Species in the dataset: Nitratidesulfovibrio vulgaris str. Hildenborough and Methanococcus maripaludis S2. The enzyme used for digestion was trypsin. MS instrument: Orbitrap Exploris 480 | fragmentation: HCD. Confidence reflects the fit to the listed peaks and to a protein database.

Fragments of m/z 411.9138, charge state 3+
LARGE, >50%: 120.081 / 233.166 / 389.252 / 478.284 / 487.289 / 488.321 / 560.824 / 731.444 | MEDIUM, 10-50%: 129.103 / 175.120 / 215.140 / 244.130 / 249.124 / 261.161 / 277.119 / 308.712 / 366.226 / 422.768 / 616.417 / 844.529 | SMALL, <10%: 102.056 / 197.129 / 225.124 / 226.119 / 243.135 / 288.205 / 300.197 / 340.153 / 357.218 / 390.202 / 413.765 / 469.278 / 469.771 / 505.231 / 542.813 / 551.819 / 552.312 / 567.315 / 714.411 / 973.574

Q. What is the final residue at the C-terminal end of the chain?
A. Arginine (R).

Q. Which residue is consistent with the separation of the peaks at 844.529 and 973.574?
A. The residue mass of glutamate (E) is 129.043, which matches the gap of 129.045.

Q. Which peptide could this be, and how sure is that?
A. LFELDKVTLR
Certainty: 99%

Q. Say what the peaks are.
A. 175.120 is y1 +R; 288.205 is y2 +L; 389.252 is y3 +T; 488.321 is y4 +V; 616.417 is y5 +K; 308.712 is y5²⁺; 731.444 is y6 +D; 366.226 is y6²⁺; 844.529 is y7 +L; 422.768 is y7²⁺; 973.574 is y8 +E; 487.289 is y8²⁺; 560.824 is y9²⁺ +F; 261.161 is b2 +LF; 390.202 is b3 +E; 300.197 is y5-NH3²⁺; 714.411 is y6-NH3; 357.218 is y6-H2O²⁺; 413.765 is y7-H2O²⁺; 478.284 is y8-H2O²⁺; 551.819 is y9-H2O²⁺; 552.312 is y9-NH3²⁺; 233.166 is a2; 197.129 is int TL-H2O; 215.140 is int TL; 225.124 is int EL-H2O; 243.135 is int EL; 244.130 is int DK; 249.124 is int FE-CO; 277.119 is int FE; 505.231 is int FELD; 102.056 is E immonium; 120.081 is F immonium

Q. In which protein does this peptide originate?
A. ATP-dependent Clp protease ATP-binding subunit ClpX (clpX, Q72CE7, Nitratidesulfovibrio vulgaris), residues 336 to 345.

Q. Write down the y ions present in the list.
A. y1, y2, y3, y4, y5, y6, y7, y8 and y9.

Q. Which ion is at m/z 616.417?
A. The m/z 616.417 peak is y5, meaning the last 5 residues (KVTLR), charge 1+.

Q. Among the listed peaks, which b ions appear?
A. b2 and b3.